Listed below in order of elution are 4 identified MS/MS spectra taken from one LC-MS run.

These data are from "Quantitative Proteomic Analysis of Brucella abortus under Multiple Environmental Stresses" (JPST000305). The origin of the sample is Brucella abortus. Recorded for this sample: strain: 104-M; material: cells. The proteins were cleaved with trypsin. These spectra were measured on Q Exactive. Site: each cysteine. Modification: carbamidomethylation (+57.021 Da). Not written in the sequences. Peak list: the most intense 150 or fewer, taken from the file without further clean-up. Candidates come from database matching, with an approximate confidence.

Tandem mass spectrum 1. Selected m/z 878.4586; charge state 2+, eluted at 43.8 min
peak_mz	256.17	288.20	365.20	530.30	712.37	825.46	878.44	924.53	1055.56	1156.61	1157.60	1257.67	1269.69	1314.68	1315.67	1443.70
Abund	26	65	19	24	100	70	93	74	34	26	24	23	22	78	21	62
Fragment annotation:
288.20: y2 +LR
712.37: y6
825.46: y7 +I
924.53: y8 +V
1055.56: y9 +M
1156.61: y10 +T
1257.67: y11 +T
1314.68: y12 +G
1443.70: y13 +E
1157.60: y10 13C
Proposed peptide: LAQEGTTMVIATHDLR
Conf.: confident
Mods: none; Calculated mass: 1754.8985 Da; Explained intensity: 73%; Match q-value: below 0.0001; Protein match: Amino acid ABC transporter, ATP-binding protein (BruAb2_0545, Q578H2); Order not fixed by the main ion series: L1-Q3, A11-D14, L15-R16

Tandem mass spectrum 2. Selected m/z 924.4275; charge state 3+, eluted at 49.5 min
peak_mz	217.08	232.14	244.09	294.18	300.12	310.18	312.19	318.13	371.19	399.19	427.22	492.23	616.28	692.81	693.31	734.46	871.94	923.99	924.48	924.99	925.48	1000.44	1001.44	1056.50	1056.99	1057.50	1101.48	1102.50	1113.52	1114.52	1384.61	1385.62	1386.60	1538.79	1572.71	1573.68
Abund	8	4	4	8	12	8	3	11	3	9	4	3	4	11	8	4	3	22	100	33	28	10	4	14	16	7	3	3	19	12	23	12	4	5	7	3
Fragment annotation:
232.14: y2 +GR
492.23: y4 +ME
1101.48: y9
1384.61: y12 +PGE
692.81: y12++
1572.71: y14 +ST
1056.50: y19++
217.08: b2 +TD
318.13: b3 +T
300.12: b3-H2O
399.19: b4-H2O
244.09: int(DQ)
294.18: int(PTI-H2O)
312.19: int(PTI)
427.22: int(PTID)
693.31: y12++ 13C
1056.99: y19++ 13C
1057.50: y19++ 13C2
1385.62: y12 13C
Proposed peptide: TDTVDQPTIDLSTPGEHCQAIMEGR
Conf.: probable
Mods: only the fixed ones; Calculated mass: 2770.2538 Da; Explained intensity: 39%; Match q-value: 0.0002; Protein match: DNA polymerase III subunit gamma/tau (dnaX, Q57FY0); Order not fixed by the main ion series: T1-D2, V4-Q6, P7-L11, S12-T13, P14-E16, H17-I21, M22-E23, G24-R25

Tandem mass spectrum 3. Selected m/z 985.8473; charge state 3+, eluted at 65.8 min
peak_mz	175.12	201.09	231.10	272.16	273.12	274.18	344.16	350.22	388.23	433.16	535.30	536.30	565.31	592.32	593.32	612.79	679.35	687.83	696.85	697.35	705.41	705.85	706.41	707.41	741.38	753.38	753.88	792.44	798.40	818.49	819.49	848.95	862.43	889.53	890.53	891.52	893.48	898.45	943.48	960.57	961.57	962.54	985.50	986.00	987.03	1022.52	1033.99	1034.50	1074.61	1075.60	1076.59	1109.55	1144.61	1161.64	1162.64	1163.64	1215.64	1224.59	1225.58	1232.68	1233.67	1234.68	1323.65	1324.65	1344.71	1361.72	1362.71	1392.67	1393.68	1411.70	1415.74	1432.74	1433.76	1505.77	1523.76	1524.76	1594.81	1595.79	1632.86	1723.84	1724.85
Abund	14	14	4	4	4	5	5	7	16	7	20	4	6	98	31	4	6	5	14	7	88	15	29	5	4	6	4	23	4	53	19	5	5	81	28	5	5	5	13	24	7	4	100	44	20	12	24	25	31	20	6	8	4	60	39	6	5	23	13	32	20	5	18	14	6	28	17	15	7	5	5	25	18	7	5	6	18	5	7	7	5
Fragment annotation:
175.12: y1 +R
274.18: y2 +V
388.23: y3 +N
535.30: y4 +F
592.32: y5 +G
705.41: y6 +I
818.49: y7 +I
889.53: y8 +A
960.57: y9 +A
1074.61: y10 +N
1161.64: y11 +S
1232.68: y12 +A
1361.72: y13 +E
1432.74: y14 +A
1632.86: y16 +SL
350.22: b3 +IVH
565.31: b6 +SGA
679.35: b8 +GG
792.44: b9 +I
893.48: b10 +T
1022.52: b11 +E
1109.55: b12 +S
1224.59: b13 +D
612.79: b13++
1323.65: b14 +V
705.85: b15++ +S
1523.76: b16 +L
1594.81: b17 +A
1723.84: b18 +E
862.43: b18++
1033.99: b22++
1144.61: y11-NH3
1215.64: y12-NH3
1344.71: y13-NH3
1415.74: y14-NH3
1392.67: b15-H2O
696.85: b15-H2O++
1505.77: b16-H2O
753.38: b16-H2O++
201.09: int(AE)
231.10: int(TE)
272.16: int(GIT)
273.12: int(ASN)
433.16: int(TESD)
536.30: y4 13C
593.32: y5 13C
697.35: b15-H2O++ 13C
706.41: y6 13C
707.41: y6 13C2
753.88: b16-H2O++ 13C
890.53: y8 13C
961.57: y9 13C
1034.50: b22++ 13C
1075.60: y10 13C
1162.64: y11 13C
1225.58: b13 13C
1324.65: b14 13C
1393.68: b15-H2O 13C
1433.76: y14 13C
1524.76: b16 13C
1724.85: b18 13C
Proposed peptide: IVHSGAGGITESDVSLAEASNAAIIGFNVR
Conf.: confident
Mods: none; Calculated mass: 2954.5098 Da; Explained intensity: 79%; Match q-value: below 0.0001; Protein match: Translation initiation factor IF-2 (infB, Q57AA0); Order not fixed by the main ion series: I1-H3, S4-A6

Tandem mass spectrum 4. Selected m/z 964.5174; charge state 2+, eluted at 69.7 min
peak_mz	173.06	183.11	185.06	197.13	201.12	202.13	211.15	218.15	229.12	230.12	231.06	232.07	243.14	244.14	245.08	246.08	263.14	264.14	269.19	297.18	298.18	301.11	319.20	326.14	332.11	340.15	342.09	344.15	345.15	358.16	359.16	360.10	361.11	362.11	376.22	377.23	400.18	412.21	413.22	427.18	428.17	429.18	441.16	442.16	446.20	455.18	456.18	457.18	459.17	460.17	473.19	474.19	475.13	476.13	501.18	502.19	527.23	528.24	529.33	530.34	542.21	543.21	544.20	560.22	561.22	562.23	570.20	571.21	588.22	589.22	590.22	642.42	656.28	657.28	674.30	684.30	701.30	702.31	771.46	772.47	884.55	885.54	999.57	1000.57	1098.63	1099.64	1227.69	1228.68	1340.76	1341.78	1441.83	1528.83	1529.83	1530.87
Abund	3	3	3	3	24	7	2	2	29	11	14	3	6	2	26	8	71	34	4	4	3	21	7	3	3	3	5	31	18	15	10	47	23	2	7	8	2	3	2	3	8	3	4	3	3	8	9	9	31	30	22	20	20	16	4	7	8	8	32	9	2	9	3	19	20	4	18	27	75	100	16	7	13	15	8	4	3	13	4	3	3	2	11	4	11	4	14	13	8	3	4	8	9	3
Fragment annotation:
218.15: y2 +AK
319.20: y3 +T
529.33: y5 +PL
642.42: y6 +L
771.46: y7 +E
884.55: y8 +I
999.57: y9 +D
1098.63: y10 +V
1227.69: y11 +E
1340.76: y12 +L
1441.83: y13 +T
1528.83: y14 +S
173.06: b2 +GD
301.11: b3 +Q
400.18: b4 +V
201.12: y2-NH3
202.13: y2-NH3 13C
530.34: y5 13C
1000.57: y9 13C
1099.64: y10 13C
1529.83: y14 13C
Proposed peptide: GDQVSTLEVDIELPLTAK
Conf.: confident
Mods: none; Calculated mass: 1927.0150 Da; Explained intensity: 16%; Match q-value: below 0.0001; Protein match: Cell division topological specificity factor (minE, Q577D5); Order not fixed by the main ion series: G1-D2, P14-L15, A17-K18